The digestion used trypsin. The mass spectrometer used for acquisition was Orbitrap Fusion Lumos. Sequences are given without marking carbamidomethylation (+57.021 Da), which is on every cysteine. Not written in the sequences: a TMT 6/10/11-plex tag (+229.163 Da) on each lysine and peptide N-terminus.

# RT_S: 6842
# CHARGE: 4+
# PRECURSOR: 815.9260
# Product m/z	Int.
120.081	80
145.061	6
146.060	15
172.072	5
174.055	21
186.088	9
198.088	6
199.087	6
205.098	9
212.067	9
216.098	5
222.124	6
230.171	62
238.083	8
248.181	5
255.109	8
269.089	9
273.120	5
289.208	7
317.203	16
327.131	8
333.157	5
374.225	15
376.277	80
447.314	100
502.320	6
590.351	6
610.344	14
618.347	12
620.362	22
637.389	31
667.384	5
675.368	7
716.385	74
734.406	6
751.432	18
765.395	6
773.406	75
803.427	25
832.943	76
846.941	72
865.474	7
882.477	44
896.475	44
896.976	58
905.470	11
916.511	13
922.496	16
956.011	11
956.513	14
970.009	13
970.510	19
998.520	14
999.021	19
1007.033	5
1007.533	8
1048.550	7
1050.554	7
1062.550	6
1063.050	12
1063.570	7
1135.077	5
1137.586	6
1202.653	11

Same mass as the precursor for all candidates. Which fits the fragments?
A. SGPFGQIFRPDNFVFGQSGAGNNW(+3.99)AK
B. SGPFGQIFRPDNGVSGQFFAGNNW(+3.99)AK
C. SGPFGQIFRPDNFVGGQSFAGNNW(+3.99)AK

Choice A, SGPFGQIFRPDNFVFGQSGAGNNW(+3.99)AK.

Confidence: highly likely, 90%
Peaks accounted for: 447.314 is y2, 120.081 is imm F, 376.277 is y1, 773.406 is b12++, 716.385 is b11++, 846.941 is b13++, 230.171 is whole tag, 896.976 is b14++ isotope, 896.475 is b14++, 637.389 is y3, 803.427 is b6, 620.362 is y3-NH3, 999.021 is b16++ isotope, 970.510 is b15++ isotope, 751.432 is y4, 922.496 is y6, 317.203 is b1, 374.225 is b2, 998.520 is b16++, 610.344 is b9++, 970.009 is b15++, 916.511 is b7, 618.347 is b4, 1063.050 is b17++ isotope, 905.470 is y6-NH3, 1202.653 is b9-NH3, 186.088 is internal-GQ, 205.098 is internal-FG, 327.131 is internal-PDN, 255.109 is internal-GQS-H2O, 1050.554 is y8, 675.368 is b5, 1063.570 is b8, 865.474 is y5, 289.208 is a1, 734.406 is y4-NH3, 1062.550 is b17++, 590.351 is a4, 198.088 is internal-QS-H2O, 145.061 is internal-SG, 1137.586 is y9, 216.098 is internal-QS, 172.072 is internal-GN, 273.120 is internal-GQS, 333.157 is internal-FGQ